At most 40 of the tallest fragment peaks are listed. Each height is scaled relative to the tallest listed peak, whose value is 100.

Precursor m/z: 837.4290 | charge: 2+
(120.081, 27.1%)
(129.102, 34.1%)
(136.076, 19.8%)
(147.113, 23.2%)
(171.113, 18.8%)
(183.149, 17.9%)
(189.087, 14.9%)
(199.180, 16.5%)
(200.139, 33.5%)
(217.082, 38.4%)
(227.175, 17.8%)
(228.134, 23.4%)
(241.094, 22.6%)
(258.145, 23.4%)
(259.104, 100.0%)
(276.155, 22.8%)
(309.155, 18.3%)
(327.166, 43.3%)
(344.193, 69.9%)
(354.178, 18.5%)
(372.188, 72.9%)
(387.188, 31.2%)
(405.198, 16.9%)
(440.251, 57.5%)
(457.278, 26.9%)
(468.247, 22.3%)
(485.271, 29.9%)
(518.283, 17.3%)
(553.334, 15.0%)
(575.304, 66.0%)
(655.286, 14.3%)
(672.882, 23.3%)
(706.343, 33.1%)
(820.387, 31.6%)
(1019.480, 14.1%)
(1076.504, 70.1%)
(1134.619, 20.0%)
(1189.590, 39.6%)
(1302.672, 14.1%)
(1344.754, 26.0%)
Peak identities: y(1)-H2O 129.102; y(1) 147.113; internal-LG 171.113; internal-IL-CO 199.180; internal-NI-CO 200.139; internal-IL 227.175; internal-NI 228.134; b(3)-H2O 241.094; y(2)-H2O 258.145; b(3) 259.104; y(2) 276.155; a(4) 344.193; b(4)-H2O 354.178; b(4) 372.188; y(3)-H2O 387.188; y(3) 405.198; a(5) 457.278; b(5)-NH3 468.247; b(5) 485.271; y(4) 518.283; y(5) 575.304; y(6) 706.343; y(7) 820.387; y(9) 1019.480; y(10) 1076.504; y(11) 1189.590; y(12) 1302.672
Ranked matches:
  GSNILLGAQNMGLEEK | firm
Calculated monoisotopic mass: 1672.8454 Da | Precursor error: -1.2 ppm | Intensity explained: 73% | Bonds covered: 12 of 15 | Taxon: Treponema denticola | Neutral mass: 1672.843 Da | Stretches of unproven order: G1-N3, A8-Q9

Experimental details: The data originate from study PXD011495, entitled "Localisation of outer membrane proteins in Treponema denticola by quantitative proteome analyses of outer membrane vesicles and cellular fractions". The sample analysed here came from Treponema denticola ATCC 35405. Conditions of this sample: strain: ATCC 35405. The protein sample was treated with trypsin for digestion. Mass spectrometer: Q Exactive.